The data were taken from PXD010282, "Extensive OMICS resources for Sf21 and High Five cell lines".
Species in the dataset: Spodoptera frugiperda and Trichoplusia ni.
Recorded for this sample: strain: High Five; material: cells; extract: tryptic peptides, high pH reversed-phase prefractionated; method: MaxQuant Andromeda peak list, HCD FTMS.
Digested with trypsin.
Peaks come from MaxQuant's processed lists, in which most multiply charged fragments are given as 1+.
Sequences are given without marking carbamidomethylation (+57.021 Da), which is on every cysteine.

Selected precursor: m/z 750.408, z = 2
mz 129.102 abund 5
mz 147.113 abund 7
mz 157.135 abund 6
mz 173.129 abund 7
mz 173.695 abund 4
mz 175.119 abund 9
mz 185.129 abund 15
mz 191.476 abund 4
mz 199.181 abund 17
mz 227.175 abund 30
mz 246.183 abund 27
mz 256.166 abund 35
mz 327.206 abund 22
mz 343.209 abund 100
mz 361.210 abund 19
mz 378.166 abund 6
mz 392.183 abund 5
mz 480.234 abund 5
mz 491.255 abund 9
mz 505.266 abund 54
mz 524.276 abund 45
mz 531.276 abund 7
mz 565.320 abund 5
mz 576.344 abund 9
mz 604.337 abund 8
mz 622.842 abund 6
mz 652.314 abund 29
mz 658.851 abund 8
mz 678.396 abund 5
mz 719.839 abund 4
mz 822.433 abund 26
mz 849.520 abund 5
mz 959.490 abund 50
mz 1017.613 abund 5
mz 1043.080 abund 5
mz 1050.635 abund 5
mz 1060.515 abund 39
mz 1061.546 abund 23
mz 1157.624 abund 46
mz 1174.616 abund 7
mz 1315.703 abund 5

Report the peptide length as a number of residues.
The peptide has 15 residues.

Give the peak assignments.
175.12 y1 +R; 343.21 y3 +PA; 652.31 y6 +GHD; 822.43 y8 +AV; 959.49 y9 +H; 1060.52 y10 +T; 1315.70 y13 +AAL; 185.13 b2 +AL; 256.17 b3 +A; 327.21 b4 +A; 678.40 b7 +LTH; 1157.62 b12; 157.14 a2

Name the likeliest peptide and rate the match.
ALAALTHAVGHDPAR
Estimated confidence: high